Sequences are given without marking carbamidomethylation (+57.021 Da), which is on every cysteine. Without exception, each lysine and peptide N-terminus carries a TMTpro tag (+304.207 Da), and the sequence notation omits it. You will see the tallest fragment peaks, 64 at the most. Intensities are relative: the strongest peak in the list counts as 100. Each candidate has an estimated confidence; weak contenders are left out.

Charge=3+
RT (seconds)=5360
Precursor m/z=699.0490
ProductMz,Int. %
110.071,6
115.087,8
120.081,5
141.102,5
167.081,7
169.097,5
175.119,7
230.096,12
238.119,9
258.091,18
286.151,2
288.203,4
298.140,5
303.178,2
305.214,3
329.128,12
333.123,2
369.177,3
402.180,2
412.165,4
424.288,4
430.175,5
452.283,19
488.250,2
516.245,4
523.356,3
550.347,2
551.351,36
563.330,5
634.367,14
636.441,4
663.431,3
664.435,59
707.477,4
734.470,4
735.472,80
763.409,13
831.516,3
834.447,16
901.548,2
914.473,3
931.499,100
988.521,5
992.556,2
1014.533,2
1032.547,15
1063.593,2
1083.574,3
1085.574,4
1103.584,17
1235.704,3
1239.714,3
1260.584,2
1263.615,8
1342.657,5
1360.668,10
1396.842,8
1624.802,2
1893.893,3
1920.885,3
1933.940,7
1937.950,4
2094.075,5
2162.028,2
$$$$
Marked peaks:
- y8, 931.50
- b4, 735.47
- b3, 664.44
- b2, 551.35
- b1, 452.28
- int. PC, 258.09
- y10, 1103.58
- y7, 834.45
- y9, 1032.55
- y5, 634.37
- y6, 763.41
- int. APC, 329.13
- int. PC-CO, 230.10
- y12, 1360.67
- y11, 1263.62
- y1, 175.12
- y12-H2O, 1342.66
- int. PCAT, 430.18
- int. AP-CO, 141.10
- int. AP, 169.10
- y4, 563.33
- int. PAE, 298.14
- immonium F, 120.08
- y10-H2O, 1085.57
- a4, 707.48
- int. PAEAF, 516.25
- a3, 636.44
- a1, 424.29
- a2, 523.36
- y8-NH3, 914.47
- int. PAEA, 369.18
- cleaved tag, 305.21
- y2, 303.18
- int. CAT, 333.12
- b6, 992.56
- b7, 1063.59
- y2-NH3, 286.15
- y9-H2O, 1014.53
Best hit: FVLAPCATPAEAFIQR (confidence 99%)
Modified residues: only the fixed ones
Molecular formula: C90[13C]7H152N22[15N]2O25S
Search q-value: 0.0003
Stretches of unproven order: F13-I14

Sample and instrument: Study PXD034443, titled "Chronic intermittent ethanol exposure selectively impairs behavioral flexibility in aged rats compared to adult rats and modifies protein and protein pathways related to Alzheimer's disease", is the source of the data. Source species: Rattus norvegicus. Recorded for this sample: material: hippocampus; time: aged (70 weeks old at start); tmt mix: ethanol gavage and water gavage rats; fraction: 15. Proteins were subjected to digestion with trypsin. MS used: Q Exactive HF.